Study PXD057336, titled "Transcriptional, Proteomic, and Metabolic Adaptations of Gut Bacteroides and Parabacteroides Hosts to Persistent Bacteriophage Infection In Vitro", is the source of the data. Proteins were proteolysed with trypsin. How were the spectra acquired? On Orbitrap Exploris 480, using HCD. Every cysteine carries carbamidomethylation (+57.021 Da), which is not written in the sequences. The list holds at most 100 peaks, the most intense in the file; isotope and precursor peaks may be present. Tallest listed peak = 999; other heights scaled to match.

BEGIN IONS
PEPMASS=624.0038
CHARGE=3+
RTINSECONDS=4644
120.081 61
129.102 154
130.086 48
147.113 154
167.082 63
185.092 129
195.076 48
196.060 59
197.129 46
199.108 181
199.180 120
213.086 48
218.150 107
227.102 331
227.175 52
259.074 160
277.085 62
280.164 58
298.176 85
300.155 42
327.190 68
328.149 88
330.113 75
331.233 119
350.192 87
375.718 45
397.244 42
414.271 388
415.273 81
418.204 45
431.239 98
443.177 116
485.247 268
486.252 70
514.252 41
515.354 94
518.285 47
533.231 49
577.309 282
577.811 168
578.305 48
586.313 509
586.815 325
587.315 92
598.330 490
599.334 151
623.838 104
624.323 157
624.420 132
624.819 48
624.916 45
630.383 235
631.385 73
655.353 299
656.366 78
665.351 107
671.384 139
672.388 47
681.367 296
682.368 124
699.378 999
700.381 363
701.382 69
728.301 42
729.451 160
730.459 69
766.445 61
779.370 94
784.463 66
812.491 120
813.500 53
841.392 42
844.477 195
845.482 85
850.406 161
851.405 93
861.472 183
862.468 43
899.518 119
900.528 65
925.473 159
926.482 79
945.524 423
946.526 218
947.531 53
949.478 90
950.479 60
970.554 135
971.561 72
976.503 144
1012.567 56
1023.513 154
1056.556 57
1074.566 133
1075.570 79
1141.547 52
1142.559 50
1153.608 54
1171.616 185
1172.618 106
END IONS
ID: NRVDLTPETDVDAILAK
Conf.: very strong
PTMs: none; Elemental formula: C80H136N22O29; Share of listed intensity explained: 65%; Stretches of unproven order: N1-D4, A13-I14
Fragment assignments: 699.38: b6, 586.31: y11++, 598.33: b5, 945.52: y9, 700.38: b6 isotope, 227.10: internal PE, 586.82: y11++ isotope, 681.37: b6-H2O, 577.31: y11-H2O++, 485.25: b4, 630.38: y6, 946.53: y9 isotope, 844.48: y8, 1171.62: y11, 199.11: internal TP, 577.81: y11-H2O++ isotope, 729.45: y7, 925.47: b8, 129.10: y1-H2O, 147.11: y1, 599.33: b5 isotope, 671.38: a6, 1074.57: y10, 682.37: b6-H2O isotope, 199.18: internal IL-CO, 331.23: y3, 443.18: internal PETD, 218.15: y2, 1172.62: y11 isotope, 515.35: y5, 587.32: y11++ 2nd isotope, 328.15: internal TPE, 350.19: b6++, 845.48: y8 isotope, 926.48: b8 isotope, 1075.57: y10 isotope, 631.39: y6 isotope, 486.25: b4 isotope, 701.38: b6 2nd isotope, 730.46: y7 isotope, 1056.56: y10-H2O, 1153.61: y11-H2O, 947.53: y9 2nd isotope, 1141.55: b10, 227.18: internal IL, 1142.56: b10 isotope, 130.09: y1-NH3, 672.39: a6 isotope, 300.16: internal DAI